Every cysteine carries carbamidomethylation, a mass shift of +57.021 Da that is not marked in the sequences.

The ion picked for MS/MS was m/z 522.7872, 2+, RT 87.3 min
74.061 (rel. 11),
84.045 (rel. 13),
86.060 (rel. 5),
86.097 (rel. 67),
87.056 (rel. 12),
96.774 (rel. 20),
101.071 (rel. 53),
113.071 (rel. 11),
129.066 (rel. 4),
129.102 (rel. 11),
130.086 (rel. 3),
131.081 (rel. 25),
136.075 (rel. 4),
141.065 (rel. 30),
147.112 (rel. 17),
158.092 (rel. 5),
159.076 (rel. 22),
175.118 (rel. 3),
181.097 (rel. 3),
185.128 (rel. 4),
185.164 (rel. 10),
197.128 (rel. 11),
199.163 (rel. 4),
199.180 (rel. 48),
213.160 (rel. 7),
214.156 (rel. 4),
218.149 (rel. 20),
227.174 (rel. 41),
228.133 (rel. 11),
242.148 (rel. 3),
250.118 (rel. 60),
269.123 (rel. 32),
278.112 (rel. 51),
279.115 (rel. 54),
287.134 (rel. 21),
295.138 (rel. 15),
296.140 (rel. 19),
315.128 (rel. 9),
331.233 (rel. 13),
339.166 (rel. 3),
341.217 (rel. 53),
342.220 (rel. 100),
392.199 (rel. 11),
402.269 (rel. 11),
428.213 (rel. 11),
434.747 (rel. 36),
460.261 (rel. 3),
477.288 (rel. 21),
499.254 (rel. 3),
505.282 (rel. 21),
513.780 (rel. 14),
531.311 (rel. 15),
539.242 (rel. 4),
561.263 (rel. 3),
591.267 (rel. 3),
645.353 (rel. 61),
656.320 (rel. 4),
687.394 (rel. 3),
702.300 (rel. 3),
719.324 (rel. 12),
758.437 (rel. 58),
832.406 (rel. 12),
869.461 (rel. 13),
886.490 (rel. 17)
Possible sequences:
1) GTQINEALAK (prob. 0.99)
PTMs: none | Theoretical neutral mass: 1043.5611 Da | Error: -1.2 ppm | Measured neutral mass: 1043.560 Da
Ions assigned:
74.061 (rel. 11) [imm. T],
84.045 (rel. 13) [imm. E-H2O],
86.060 (rel. 5) [?],
86.097 (rel. 67) [imm. L/I],
87.056 (rel. 12) [imm. N],
96.774 (rel. 20) [?],
101.071 (rel. 53) [imm. Q],
113.071 (rel. 11) [?],
129.066 (rel. 4) [?],
129.102 (rel. 11) [y1-H2O+],
130.086 (rel. 3) [y1-NH3+],
131.081 (rel. 25) [a2+],
136.075 (rel. 4) [?],
141.065 (rel. 30) [b2-H2O+],
147.112 (rel. 17) [y1+],
158.092 (rel. 5) [?],
159.076 (rel. 22) [b2+],
175.118 (rel. 3) [?],
181.097 (rel. 3) [?],
185.128 (rel. 4) [?],
185.164 (rel. 10) [?],
197.128 (rel. 11) [?],
199.163 (rel. 4) [?],
199.180 (rel. 48) [?],
213.160 (rel. 7) [?],
214.156 (rel. 4) [?],
218.149 (rel. 20) [y2+],
227.174 (rel. 41) [?],
228.133 (rel. 11) [?],
242.148 (rel. 3) [?],
250.118 (rel. 60) [?],
269.123 (rel. 32) [b3-H2O+],
278.112 (rel. 51) [?],
279.115 (rel. 54) [?],
287.134 (rel. 21) [b3+],
295.138 (rel. 15) [?],
296.140 (rel. 19) [?],
315.128 (rel. 9) [internal NEA],
331.233 (rel. 13) [y3+],
339.166 (rel. 3) [?],
341.217 (rel. 53) [?],
342.220 (rel. 100) [?],
392.199 (rel. 11) [?],
402.269 (rel. 11) [y4+],
428.213 (rel. 11) [internal INEA],
434.747 (rel. 36) [y8-H2O++],
460.261 (rel. 3) [?],
477.288 (rel. 21) [?],
499.254 (rel. 3) [?],
505.282 (rel. 21) [?],
513.780 (rel. 14) [p-H2O++],
531.311 (rel. 15) [y5+],
539.242 (rel. 4) [?],
561.263 (rel. 3) [?],
591.267 (rel. 3) [?],
645.353 (rel. 61) [y6+],
656.320 (rel. 4) [?],
687.394 (rel. 3) [?],
702.300 (rel. 3) [?],
719.324 (rel. 12) [?],
758.437 (rel. 58) [y7+],
832.406 (rel. 12) [?],
869.461 (rel. 13) [y8-NH3+],
886.490 (rel. 17) [y8+]

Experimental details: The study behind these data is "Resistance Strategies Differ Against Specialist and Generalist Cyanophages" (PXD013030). The study examines how naturally resistant marine Synechococcus cyanobacteria resist infection by specialist and generalist cyanophages, and whether resistance acts outside the cell (blocking entry) or inside it (arrest during infection). Proteomics was run on cyanobacterial cultures infected with cyanophages, plus an uninfected culture. The sample: organism: Synechococcus; treatment: cyanophage infection. Proteins were cut into peptides with trypsin. Setup: Q Exactive, HCD.